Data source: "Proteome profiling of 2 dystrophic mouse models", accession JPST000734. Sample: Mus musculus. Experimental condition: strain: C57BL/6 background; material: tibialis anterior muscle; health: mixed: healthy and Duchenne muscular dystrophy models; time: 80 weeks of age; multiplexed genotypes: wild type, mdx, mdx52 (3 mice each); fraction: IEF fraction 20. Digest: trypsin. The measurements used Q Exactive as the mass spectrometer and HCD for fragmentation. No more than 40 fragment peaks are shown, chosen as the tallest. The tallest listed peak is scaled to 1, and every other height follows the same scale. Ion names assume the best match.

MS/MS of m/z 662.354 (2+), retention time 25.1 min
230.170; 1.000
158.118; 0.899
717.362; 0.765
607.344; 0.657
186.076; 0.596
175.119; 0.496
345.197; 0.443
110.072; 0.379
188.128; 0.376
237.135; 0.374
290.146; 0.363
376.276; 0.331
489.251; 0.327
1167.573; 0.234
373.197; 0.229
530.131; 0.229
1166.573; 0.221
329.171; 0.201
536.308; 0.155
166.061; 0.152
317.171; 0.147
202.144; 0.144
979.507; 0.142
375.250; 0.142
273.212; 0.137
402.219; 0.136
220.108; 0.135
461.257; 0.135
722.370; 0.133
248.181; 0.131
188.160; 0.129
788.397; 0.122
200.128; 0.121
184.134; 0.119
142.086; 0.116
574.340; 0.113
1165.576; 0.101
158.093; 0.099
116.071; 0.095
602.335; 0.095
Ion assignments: 376.276: y1, 536.308: y2, 607.344: y3, 722.370: y4, 979.507: y7, 345.197: b1, 402.219: b2, 489.251: b3, 602.335: b4, 717.362: b5, 788.397: b6, 461.257: a3, 574.340: a4, 230.170: cleaved tag
What it could be:
* (+229.16)-DGSIDAC(+57.02)K(+229.16), probability 99%
Calculated monoisotopic mass: 1322.6906 Da | Share of listed intensity explained: 42% | Cleavages seen: 7 of 7 | Protein: Complement factor I (Cfi, Q61129) | Species: Mus musculus | Observed mass: 1322.693 Da | Order not shown by the fragments: none